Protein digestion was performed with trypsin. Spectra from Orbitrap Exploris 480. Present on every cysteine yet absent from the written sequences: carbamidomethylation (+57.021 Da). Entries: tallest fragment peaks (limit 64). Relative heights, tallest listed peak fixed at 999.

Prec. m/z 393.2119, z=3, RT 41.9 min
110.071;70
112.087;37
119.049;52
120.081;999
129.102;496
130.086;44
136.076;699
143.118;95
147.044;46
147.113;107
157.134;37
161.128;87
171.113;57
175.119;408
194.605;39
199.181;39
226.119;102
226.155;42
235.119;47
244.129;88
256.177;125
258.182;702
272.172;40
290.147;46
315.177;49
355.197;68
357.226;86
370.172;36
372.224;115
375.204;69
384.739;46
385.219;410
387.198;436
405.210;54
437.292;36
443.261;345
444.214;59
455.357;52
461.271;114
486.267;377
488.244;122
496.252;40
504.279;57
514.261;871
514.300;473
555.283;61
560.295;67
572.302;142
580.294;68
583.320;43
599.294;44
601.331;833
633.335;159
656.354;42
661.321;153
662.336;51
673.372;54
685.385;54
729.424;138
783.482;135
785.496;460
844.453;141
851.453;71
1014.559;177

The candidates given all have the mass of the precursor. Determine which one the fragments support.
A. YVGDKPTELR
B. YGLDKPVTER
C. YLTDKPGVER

B = YGLDKPVTER. b and y ions matched: 3 for A, 7 for B and 2 for C.

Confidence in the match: confident, 99%
Ions assigned: 112.087 -> immonium R-NH3, 136.076 -> immonium Y, 175.119 -> y1, 244.129 -> y4-NH3(2+), 387.198 -> y3-H2O, 405.210 -> y3, 486.267 -> y4-H2O, 504.279 -> y4, 583.320 -> y5-H2O, 601.331 -> y5, 729.424 -> y6, 844.453 -> y7, 1014.559 -> y9